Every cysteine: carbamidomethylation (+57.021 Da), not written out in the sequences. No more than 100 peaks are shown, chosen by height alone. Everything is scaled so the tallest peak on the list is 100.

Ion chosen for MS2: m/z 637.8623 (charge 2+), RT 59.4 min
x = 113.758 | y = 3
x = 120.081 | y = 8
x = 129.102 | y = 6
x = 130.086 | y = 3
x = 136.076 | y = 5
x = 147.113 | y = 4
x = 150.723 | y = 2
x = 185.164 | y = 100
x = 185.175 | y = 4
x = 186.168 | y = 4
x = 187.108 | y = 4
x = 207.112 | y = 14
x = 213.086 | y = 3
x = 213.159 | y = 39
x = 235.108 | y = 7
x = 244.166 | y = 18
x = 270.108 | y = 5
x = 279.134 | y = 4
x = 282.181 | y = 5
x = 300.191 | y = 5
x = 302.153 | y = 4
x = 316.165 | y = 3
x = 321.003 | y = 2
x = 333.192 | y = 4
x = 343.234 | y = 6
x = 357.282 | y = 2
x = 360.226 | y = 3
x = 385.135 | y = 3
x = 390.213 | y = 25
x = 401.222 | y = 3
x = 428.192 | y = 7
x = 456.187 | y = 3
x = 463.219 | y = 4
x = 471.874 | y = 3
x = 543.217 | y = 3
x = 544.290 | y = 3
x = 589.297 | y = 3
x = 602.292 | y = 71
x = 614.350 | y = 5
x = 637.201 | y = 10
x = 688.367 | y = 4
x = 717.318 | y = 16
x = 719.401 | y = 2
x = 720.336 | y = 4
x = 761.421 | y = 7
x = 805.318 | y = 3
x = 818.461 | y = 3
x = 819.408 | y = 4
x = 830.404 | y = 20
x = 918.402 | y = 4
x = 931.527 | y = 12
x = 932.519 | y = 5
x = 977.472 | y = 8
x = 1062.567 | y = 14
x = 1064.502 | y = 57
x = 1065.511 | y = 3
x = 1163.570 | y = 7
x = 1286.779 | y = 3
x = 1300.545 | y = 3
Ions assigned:
147.113,y1
244.166,y2
343.234,y3
614.350,y6
761.421,y7
931.527,y9
1062.567,y10
213.159,b2
401.222,b4
129.102,y1-18
130.086,y1-17
185.164,a2
302.153,int. MGL
120.081,imm F
186.168,a2 M+1
Best candidate: IVMGLFGDVVPK
ID confidence: 0.99
Next best: none in contention
Modified residues: none
Molecular formula: C60H99N13O15S
Mass error: -0.3 ppm
Share of listed intensity explained: 40%
Backbone bonds with an ion: 8 of 11
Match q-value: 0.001
Precursor neutral mass: 1273.710 Da
Residues whose order the peaks leave open: I1-V2, G7-V9
Looks chimeric with: IVSFLDPDGWK, 2+, precursor 638.83. Ions: b3 300.191, y2 333.192, y3 390.213, y5 602.292, y6 717.318, y7 830.404, y8 977.472, y9 1064.502, y10 1163.570

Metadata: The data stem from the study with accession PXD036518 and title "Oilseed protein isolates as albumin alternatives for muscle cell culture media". Sample details: organism: Brassica napus; material: rapeseed protein isolate; extract: alkaline extraction, acid precipitation, soluble at pH 7.2, ultrafiltration 3 kDa. Digested with trypsin. The instrument was Orbitrap Exploris 480, and the fragmentation method was HCD.